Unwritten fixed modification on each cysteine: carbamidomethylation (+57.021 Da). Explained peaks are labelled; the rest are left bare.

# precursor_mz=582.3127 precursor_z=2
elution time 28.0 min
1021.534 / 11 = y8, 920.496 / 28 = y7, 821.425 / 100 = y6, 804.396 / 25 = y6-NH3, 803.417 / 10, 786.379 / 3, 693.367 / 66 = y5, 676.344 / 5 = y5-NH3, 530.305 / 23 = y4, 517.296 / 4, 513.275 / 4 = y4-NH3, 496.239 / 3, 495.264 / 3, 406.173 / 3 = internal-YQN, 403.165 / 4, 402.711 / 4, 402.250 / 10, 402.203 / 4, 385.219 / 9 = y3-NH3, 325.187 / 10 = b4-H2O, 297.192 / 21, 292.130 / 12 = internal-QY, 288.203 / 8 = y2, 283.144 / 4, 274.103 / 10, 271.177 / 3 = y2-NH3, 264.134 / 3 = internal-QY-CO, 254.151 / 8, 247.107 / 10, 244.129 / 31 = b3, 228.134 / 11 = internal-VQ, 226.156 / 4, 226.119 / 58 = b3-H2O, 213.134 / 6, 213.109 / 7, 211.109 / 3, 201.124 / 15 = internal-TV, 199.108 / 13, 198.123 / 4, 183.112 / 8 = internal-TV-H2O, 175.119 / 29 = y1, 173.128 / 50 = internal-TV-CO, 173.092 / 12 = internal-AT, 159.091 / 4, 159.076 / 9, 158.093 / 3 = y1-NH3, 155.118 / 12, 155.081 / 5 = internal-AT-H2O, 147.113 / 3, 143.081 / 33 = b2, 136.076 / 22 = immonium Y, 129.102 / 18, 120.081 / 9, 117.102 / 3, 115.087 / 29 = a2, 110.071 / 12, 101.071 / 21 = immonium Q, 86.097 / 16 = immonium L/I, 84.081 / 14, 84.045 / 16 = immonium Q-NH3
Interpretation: AATVQYQNIR
Estimated confidence: 99%
Chemical formula: C50H82N16O16
Theoretical neutral mass: 1162.6095 Da
Share of listed intensity explained: 75%
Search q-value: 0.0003

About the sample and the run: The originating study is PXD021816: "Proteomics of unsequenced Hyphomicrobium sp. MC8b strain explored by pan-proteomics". The sample was taken from Hyphomicrobium sp. MC8b. Experimental condition: strain: MC8b; material: cells; medium: mineral minimal medium; time: exponential phase; genome: PRJEB40967. The protein sample was treated with trypsin for digestion. MS instrument: Q Exactive HF.